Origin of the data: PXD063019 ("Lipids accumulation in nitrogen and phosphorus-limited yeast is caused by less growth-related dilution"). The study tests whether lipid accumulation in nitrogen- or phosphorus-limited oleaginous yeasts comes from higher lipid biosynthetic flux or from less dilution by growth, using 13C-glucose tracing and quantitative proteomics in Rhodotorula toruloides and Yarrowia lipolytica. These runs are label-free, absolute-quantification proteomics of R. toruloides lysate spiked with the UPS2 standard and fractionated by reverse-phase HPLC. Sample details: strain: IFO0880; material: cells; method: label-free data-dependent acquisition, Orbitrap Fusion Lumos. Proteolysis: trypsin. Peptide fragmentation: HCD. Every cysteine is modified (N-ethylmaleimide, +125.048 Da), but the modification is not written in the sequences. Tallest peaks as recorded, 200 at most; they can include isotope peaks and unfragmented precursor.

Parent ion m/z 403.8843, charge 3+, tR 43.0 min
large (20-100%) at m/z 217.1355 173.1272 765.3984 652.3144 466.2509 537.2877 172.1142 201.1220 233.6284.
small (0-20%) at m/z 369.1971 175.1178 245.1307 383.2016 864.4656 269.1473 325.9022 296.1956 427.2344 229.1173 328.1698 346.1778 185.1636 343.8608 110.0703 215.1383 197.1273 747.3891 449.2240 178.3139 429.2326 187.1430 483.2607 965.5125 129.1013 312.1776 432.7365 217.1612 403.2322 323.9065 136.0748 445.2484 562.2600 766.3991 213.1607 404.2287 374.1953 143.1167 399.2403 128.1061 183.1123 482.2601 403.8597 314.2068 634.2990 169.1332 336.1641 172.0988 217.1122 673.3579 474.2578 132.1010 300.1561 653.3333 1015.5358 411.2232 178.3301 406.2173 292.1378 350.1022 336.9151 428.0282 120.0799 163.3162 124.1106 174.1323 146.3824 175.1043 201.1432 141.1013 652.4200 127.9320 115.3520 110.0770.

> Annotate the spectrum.
Imm-H 110.0703; TV-CO internal 173.1272; TV-CO internal iso1 174.1323; y1 175.1178; TV-H2O internal 183.1123; VI-CO internal 185.1636; IT-CO internal 187.1430; IT-H2O internal 197.1273; TV internal 201.1220; VI internal 213.1607; IT internal 215.1383; a2 217.1355; ID internal 229.1173; y4^2 233.6284; b2 245.1307; y5^2 269.1473; PGH internal 292.1378; ITV-H2O internal 296.1956; IDA internal 300.1561; y2 312.1776; ITV internal 314.2068; b3-H2O 328.1698; b3 346.1778; y3 369.1971; y7-H2O^2 374.1953; y7^2 383.2016; b4-H2O 427.2344; TVID internal 429.2326; y8^2 432.7365; b4 445.2484; y4-NH3 449.2240; y4 466.2509; y9-H2O^2 474.2578; y9^2 483.2607; y5 537.2877; y6-H2O 634.2990; y6 652.3144; b6 673.3579; y7-H2O 747.3891; y7 765.3984; y7 iso1 766.3991; y8 864.4656; y9 965.5125

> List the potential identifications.
MITVIDAPGHR 0.99